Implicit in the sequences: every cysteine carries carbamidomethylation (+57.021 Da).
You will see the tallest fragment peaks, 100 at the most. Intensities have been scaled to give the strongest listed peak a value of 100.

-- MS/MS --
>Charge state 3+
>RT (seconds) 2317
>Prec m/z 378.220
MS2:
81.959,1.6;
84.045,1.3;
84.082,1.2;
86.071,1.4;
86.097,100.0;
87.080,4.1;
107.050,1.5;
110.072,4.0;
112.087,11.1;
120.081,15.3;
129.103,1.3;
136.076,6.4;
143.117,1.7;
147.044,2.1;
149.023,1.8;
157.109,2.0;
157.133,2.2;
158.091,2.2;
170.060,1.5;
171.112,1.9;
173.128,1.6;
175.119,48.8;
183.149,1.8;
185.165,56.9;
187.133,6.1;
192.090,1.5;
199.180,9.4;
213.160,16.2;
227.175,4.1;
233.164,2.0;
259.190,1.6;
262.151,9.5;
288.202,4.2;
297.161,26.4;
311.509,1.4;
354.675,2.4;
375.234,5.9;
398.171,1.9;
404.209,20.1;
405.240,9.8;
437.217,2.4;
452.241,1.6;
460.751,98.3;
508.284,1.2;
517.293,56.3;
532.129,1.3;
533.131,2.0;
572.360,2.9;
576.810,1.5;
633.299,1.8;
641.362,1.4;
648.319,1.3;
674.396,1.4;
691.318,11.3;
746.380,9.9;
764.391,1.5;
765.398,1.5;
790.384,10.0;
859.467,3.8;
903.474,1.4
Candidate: VLLVDRFDR
Assignment confidence: 0.99
PTMs: none
Molecular formula: C51H85N15O14
Calculated mass: 1131.6400 Da
Matched intensity: 82%
Bond coverage: 7 of 8
Measured neutral mass: 1131.638 Da
Assigned peaks: L/I immonium at 86.097, R-NH3 immonium at 112.087, F immonium at 120.081, y1-H2O at 157.109, y1-NH3 at 158.091, y1 at 175.119, a2 at 185.165, internal LL-CO at 199.180, b2 at 213.160, internal LL at 227.175, y4^2 at 297.161, y5^2 at 354.675, y6^2 at 404.209, y3 at 437.217, y7-NH3^2 at 452.241, y7^2 at 460.751, y8-H2O^2 at 508.284, y8^2 at 517.293, y5-NH3 at 691.318, y6-NH3 at 790.384, y7-NH3 at 903.474

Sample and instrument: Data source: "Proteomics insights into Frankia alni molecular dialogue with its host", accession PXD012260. The sample comes from Frankia alni ACN14a. Experimental condition: strain: ACN14a. The digestion used trypsin. What were the spectra measured on? Q Exactive.